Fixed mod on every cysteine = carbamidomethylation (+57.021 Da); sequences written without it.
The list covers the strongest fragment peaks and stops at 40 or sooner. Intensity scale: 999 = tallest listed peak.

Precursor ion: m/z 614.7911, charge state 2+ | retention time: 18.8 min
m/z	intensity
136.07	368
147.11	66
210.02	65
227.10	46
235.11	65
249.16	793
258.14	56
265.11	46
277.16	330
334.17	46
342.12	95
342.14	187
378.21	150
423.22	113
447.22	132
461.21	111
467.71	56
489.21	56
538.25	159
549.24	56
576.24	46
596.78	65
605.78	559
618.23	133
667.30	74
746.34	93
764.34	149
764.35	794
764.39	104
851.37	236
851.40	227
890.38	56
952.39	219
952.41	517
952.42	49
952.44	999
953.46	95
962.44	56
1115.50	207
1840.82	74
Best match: LYTSPEDFEK [firm, 99%]
Calculated monoisotopic mass: 1227.5659 Da; Mass error: +1.4 ppm; Share of listed intensity explained: 68%; Bonds covered: 8 of 9; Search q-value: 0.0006; Neutral mass: 1227.568 Da
What each peak is:
- y1, 147.11
- y3, 423.22
- y4, 538.25
- y5, 667.30
- y6, 764.35
- y7, 851.37
- y8, 952.44
- y9, 1115.50
- b2, 277.16
- b3, 378.21
- y2-18, 258.14
- y6-18, 746.34
- y8-18^2+, 467.71
- y9-18^2+, 549.24
- b4-18, 447.22
- a2, 249.16
- precursor-18^2+, 605.78
- int(PE), 227.10
- imm Y, 136.07

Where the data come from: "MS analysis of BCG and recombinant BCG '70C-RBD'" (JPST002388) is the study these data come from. The sample: organism: Mycobacterium bovis BCG; medium: Sauton medium; extract: SDS-PAGE gel band, in-gel trypsin digest. Proteins were digested with trypsin. Instrument = TripleTOF 5600.